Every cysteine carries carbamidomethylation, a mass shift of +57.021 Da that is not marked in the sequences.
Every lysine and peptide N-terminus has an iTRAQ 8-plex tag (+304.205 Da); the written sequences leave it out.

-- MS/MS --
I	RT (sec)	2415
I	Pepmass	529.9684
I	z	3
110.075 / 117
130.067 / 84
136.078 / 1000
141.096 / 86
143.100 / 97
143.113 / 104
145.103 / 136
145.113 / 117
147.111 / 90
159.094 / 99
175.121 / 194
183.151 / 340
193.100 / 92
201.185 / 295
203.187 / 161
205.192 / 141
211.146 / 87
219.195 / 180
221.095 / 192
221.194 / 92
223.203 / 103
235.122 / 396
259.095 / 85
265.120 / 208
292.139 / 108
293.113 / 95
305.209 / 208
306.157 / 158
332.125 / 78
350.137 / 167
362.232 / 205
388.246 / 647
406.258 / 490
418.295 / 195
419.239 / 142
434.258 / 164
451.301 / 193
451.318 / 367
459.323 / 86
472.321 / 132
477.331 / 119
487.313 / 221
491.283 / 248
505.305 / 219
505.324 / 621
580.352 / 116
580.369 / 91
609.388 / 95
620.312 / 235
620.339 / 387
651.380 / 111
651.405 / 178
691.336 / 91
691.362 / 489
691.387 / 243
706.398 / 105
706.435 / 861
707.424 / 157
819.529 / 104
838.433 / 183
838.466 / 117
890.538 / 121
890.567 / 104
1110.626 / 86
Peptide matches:
1. WEAFVAEK, 99%
Modified residues: only the fixed ones
Chemical formula: C61[13C]14H114N16[15N]2O19
Matched intensity: 15%
Cleavages seen: 7 of 7
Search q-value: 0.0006
Source protein: Ring finger protein 213 (RNF213, A0ABI7Z923)
Species: Felis catus
Measured neutral mass: 1586.883 Da
Order not fixed by the main ion series: none
Ions assigned: 451.318 (y1), 580.369 (y2), 651.405 (y3), 491.283 (b1), 620.339 (b2), 691.362 (b3), 838.433 (b4), 159.094 (immonium W)

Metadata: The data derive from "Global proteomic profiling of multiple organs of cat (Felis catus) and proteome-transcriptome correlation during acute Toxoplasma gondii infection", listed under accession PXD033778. The biological source of the sample is Felis catus. Sample conditions: time: 7 days post-infection. Digestion enzyme: trypsin. MS/MS acquired on TripleTOF 5600.